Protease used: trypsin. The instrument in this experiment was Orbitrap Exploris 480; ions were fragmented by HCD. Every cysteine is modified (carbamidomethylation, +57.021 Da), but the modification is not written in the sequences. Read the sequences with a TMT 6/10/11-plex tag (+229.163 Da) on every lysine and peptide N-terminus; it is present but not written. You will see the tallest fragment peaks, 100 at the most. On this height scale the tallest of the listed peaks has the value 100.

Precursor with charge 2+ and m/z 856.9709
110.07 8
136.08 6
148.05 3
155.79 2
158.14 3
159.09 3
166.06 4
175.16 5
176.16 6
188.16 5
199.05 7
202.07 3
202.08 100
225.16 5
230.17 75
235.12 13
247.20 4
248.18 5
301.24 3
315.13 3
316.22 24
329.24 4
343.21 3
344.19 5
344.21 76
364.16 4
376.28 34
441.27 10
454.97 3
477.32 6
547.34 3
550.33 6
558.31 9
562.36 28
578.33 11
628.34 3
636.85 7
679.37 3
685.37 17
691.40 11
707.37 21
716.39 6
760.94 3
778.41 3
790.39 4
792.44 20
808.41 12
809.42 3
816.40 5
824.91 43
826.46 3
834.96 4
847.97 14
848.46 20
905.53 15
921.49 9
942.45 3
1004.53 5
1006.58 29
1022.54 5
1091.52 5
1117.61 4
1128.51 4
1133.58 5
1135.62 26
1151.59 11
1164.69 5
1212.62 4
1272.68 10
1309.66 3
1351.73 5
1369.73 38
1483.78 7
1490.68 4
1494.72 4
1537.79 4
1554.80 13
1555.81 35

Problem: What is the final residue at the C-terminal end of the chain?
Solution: Lysine [K].

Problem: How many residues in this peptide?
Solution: Residue count: 10.

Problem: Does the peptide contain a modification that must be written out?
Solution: Modifications to report: none.

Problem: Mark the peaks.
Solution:
  376.28 y1
  562.36 y2
  691.40 y3
  792.44 y4
  905.53 y5
  1006.58 y6
  1135.62 y7
  1272.68 y8
  636.85 y8(2+)
  1369.73 y9
  685.37 y9(2+)
  344.21 b1
  441.27 b2
  578.33 b3
  707.37 b4
  808.41 b5
  921.49 b6
  1022.54 b7
  1151.59 b8
  1117.61 y7-H2O
  1351.73 y9-H2O
  1004.53 b7-H2O
  1133.58 b8-H2O
  316.22 a1
  550.33 a3
  679.37 a4
  847.97 p-H2O(2+)
  848.46 p-NH3(2+)
  235.12 internal-PH
  364.16 internal-PHE
  110.07 immonium H
  159.09 immonium W
  230.17 cleaved tag

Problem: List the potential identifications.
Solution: NPHETLTEWK (firm, 99%)

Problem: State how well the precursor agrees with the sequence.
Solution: Calc. m/z 856.9722, error -1.6 ppm.

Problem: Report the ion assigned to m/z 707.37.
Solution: For m/z 707.37, the assignment is b4: the first 4 residues (NPHE), charge 1+.

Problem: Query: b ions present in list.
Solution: b1, b2, b3, b4, b5, b6, b7 and b8.